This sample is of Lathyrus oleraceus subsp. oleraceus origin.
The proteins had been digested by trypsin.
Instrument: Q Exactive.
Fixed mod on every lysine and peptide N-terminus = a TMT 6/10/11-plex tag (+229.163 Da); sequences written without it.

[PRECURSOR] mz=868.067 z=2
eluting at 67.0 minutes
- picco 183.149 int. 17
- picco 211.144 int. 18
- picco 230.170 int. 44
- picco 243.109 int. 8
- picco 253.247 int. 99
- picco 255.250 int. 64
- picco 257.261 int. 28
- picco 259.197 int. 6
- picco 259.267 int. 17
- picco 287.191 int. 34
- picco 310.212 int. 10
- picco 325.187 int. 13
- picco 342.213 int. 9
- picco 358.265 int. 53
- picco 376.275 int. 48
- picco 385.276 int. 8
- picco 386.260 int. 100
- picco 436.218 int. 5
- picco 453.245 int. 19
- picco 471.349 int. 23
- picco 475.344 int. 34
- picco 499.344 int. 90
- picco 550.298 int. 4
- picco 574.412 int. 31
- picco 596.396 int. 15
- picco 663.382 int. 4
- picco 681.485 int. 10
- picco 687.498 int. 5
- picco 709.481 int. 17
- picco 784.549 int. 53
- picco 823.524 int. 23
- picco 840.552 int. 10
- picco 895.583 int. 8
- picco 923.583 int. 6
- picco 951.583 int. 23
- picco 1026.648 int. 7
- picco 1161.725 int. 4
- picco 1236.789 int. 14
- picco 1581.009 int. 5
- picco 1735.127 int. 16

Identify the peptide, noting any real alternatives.
GVLPINQPIVVK - confident

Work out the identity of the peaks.
y_1 376.275
y_2 475.344
y_3 574.412
y_4 687.498
y_5 784.549
y_7 1026.648
y_9 1236.789
b_1 287.191
b_2 386.260
b_3 499.344
b_4 596.396
b_5 709.481
b_6 823.524
b_7 951.583
b_9 1161.725
y_6-17 895.583
a_1 259.197
a_2 358.265
a_3 471.349
a_5 681.485
a_7 923.583
precursor 1735.127
internal LP-28 183.149
internal LP 211.144
internal NQ 243.109
internal VLP 310.212
internal PIN 325.187
internal PINQ 453.245
internal PINQP 550.298
internal PINQPI 663.382
cleaved tag 230.170

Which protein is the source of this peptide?
60S ribosomal protein L27a-3 (KIW84_023057, A0A9D5B606, Pisum sativum), residues 114 to 125.

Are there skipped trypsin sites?
Zero missed sites.

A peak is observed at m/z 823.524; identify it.
Ion b_6 is the peak at m/z 823.524: the first 6 residues (GVLPIN), charge 1+.